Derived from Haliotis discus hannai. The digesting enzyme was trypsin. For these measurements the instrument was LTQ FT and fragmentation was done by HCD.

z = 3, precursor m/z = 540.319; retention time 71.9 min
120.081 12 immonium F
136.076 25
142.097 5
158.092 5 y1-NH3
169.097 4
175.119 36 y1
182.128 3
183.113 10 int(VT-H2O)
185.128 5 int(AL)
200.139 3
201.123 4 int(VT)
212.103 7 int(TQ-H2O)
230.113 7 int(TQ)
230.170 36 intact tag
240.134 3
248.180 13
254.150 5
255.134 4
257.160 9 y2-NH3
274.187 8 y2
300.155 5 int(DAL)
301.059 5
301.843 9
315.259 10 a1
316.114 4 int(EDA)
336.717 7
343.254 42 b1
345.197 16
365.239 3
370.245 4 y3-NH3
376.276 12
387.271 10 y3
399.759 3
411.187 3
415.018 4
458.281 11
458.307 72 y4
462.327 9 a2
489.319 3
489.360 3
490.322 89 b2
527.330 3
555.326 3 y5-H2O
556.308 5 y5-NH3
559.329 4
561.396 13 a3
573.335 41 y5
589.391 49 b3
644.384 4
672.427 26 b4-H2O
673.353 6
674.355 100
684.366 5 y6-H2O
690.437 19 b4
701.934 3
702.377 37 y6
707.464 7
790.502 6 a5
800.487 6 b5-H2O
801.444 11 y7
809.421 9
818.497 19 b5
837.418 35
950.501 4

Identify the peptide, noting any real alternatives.
(tmt)-LFVTQVEDALVR [secure]